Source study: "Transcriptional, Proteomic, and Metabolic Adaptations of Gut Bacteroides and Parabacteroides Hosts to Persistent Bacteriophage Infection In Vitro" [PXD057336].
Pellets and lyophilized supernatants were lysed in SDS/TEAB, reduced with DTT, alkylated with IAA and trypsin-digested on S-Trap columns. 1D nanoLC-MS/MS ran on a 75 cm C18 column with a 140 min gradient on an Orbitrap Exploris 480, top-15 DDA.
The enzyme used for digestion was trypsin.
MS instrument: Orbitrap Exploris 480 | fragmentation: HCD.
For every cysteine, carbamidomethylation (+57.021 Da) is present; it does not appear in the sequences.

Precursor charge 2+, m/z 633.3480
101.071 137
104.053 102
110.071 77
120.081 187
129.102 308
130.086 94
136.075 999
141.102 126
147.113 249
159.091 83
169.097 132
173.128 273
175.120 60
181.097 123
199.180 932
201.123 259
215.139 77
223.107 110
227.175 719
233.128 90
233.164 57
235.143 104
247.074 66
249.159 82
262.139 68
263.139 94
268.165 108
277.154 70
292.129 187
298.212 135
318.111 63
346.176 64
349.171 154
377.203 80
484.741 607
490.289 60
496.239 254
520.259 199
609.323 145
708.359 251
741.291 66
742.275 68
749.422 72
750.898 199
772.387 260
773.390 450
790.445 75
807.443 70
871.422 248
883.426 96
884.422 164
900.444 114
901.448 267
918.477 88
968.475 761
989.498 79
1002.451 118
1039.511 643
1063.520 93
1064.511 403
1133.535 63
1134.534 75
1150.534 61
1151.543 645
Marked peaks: y(1) +K = 147.113, y(3) +TE = 377.203, y(4) +I = 490.289, y(6) +SM = 708.359, y(7) +Y = 871.422, y(8) +P = 968.475, y(8) 2+ = 484.741, y(9) +A = 1039.511, y(9) 2+ = 520.259, b(2) +LI = 227.175, b(3) +A = 298.212, y(1)-H2O = 129.102, y(1)-NH3 = 130.086, a(2) = 199.180, int. AP-CO = 141.102, int. AP = 169.097, int. IT = 215.139, imm(M) = 104.053, imm(Y) = 136.075
First choice: LIAPYSMITEK
Estimated confidence: 0.90
Chemical formula: C58H96N12O17S
Precursor mass error: +6.1 ppm
Intensity explained: 51%
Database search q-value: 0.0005
From protein: Helix-turn-helix domain-containing protein (GKD58_09290, A0A6I2NAW0)
Position in protein: 112-122
Taxon: Parabacteroides distasonis
Probably mixed in: ISYQYIFSDK (2+, m/z 632.32): b(2) = 201.123, y(2) = 262.139, y(3) = 349.171, y(4) = 496.239, y(5) = 609.323, y(6) = 772.387, y(7) = 900.444, y(9) = 1150.534